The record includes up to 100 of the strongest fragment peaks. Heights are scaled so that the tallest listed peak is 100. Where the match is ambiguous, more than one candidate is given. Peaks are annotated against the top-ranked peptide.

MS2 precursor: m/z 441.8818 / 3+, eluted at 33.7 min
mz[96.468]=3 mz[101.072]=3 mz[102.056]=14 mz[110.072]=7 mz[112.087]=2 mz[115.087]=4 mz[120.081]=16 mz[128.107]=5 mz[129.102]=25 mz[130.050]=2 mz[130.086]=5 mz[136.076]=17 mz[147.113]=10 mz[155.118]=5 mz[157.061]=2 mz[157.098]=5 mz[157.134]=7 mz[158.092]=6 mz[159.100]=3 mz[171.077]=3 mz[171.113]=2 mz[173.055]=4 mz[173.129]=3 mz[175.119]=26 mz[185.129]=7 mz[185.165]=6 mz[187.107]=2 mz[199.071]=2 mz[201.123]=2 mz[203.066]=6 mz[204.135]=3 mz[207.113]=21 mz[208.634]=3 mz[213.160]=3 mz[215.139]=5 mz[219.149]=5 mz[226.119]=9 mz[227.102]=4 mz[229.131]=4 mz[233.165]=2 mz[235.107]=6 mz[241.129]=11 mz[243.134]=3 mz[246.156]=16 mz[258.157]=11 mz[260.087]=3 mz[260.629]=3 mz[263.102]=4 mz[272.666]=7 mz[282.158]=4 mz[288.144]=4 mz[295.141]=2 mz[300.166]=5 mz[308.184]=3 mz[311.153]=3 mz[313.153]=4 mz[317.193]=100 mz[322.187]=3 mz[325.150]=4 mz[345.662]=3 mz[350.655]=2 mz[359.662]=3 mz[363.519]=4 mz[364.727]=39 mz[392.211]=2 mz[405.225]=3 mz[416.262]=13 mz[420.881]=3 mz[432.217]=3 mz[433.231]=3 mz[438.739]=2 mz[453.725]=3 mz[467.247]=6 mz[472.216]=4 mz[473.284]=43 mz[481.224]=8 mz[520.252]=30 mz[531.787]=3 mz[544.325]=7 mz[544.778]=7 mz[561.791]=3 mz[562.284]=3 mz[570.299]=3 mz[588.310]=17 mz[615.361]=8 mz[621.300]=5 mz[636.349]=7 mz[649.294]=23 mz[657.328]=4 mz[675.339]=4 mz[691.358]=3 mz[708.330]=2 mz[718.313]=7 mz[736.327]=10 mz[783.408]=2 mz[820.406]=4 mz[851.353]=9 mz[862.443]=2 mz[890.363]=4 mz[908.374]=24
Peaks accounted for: 175.119 y1+ +R | 246.156 y2+ +A | 317.193 y3+ +A | 159.100 y3++ | 416.262 y4+ +V | 208.634 y4++ | 473.284 y5+ +G | 588.310 y6+ +D | 675.339 y7+ +S | 258.157 b2+ +TR | 405.225 b3+ +F | 520.252 b4+ +D | 260.629 b4++ | 649.294 b5+ +E | 325.150 b5++ | 736.327 b6+ +S | 851.353 b7+ +D | 908.374 b8+ +G | 158.092 y1-NH3+ | 229.131 y2-NH3+ | 300.166 y3-NH3+ | 570.299 y6-H2O+ | 657.328 y7-H2O+ | 241.129 b2-NH3+ | 718.313 b6-H2O+ | 359.662 b6-H2O++ | 890.363 b8-H2O+ | 621.300 a5+ | 708.330 a6+ | 129.102 int. GV-CO | 157.098 int. GV | 171.113 int. VA | 173.055 int. DG | 203.066 int. SD | 235.107 int. FD-CO | 260.087 int. SDG | 263.102 int. FD | 102.056 immonium E | 112.087 immonium R-NH3 | 120.081 immonium F
First choice: TRFDESDGVAAR (confident, 99%)
Modified residues: none | Chemical formula: C54H86N18O21 | Mass error: +1.6 ppm | Cleavages seen: 10 of 11 | Organism: Pristionchus pacificus | Observed mass: 1322.624 Da

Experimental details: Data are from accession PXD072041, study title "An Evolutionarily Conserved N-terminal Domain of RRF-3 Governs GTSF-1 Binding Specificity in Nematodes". The study's record names Caenorhabditis briggsae and Pristionchus pacificus. Sample details: material: whole animals (gravid adults); genotype: wild type; treatment: IgG control (rabbit IgG); time: adult; extract: immunoprecipitation. Proteins were subjected to digestion with trypsin. Instrument: Q Exactive Plus (fragmentation by HCD).